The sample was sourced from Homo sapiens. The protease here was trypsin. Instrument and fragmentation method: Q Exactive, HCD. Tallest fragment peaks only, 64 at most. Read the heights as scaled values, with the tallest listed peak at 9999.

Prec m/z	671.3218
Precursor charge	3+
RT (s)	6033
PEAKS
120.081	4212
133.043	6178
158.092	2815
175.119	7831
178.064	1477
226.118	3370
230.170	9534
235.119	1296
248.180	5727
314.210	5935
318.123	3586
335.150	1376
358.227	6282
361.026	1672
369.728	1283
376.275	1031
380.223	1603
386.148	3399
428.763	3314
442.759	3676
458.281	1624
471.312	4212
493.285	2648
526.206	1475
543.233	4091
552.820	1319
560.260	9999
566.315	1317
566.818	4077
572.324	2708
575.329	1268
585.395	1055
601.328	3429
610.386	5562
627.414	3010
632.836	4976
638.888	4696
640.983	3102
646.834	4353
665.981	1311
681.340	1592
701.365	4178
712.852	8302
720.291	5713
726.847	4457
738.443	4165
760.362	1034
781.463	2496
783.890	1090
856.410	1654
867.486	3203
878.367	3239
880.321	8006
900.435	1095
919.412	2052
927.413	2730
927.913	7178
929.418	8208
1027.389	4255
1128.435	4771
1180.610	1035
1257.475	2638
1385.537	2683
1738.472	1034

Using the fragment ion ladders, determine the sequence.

The 3+ precursor at m/z 671.3218 corresponds to a neutral mass of 2010.944 Da.

From a start of water plus a proton (19.018), the y ions read from the C-terminal end:
y1 175.119: +156.101 = R
y2 335.150: +160.031 = C(+57.02)
y4 560.260: +225.110 = a mass that would fit P + Q
y5 720.291: +160.031 = C(+57.02)
y6 880.321: +160.030 = C(+57.02)
y7 1027.389: +147.068 = F
y8 1128.435: +101.046 = T
y9 1257.475: +129.040 = E
y10 1385.537: +128.062 = Q
End of the y ladder to MH+: 626.41 = a gap, not read here

Beginning at a proton (1.007), read the b ions from the N-terminus:
b1 358.227: +357.220 = Q with the terminal +229.16
b2 471.312: +113.085 = L/I
b3 627.414: +156.102 = R

Partial sequence: (tmt)-QLRQETFC(cam)C(cam)<225.110>C(cam)R. Read L as L or I.

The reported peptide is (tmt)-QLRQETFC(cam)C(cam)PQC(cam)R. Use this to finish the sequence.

225.110 = PQ (calculated 225.111)
Calculated mass 2010.939 Da; observed 2010.944 Da.

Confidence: 99%
Identified fragments: y4+ = 560.260; whole tag = 230.170; y6+ = 880.321; y1+ = 175.119; b1+ = 358.227; immonium C(cam) = 133.043; b3++ = 314.210; y5+ = 720.291; b3-NH3+ = 610.386; y8+ = 1128.435; b9++ = 726.847; b8++ = 646.834; y7+ = 1027.389; immonium F = 120.081; b2+ = 471.312; b4-NH3+ = 738.443; y4-NH3+ = 543.233; b7++ = 566.818; b5++ = 442.759; y2-NH3+ = 318.123; internal C(cam)PQ = 386.148; internal PQ = 226.118; b5-NH3+ = 867.486; b3+ = 627.414; y1-NH3+ = 158.092; y10+ = 1385.537; b6++ = 493.285; y9+ = 1257.475; b12++ = 919.412; y2+ = 335.150; b4-NH3++ = 369.728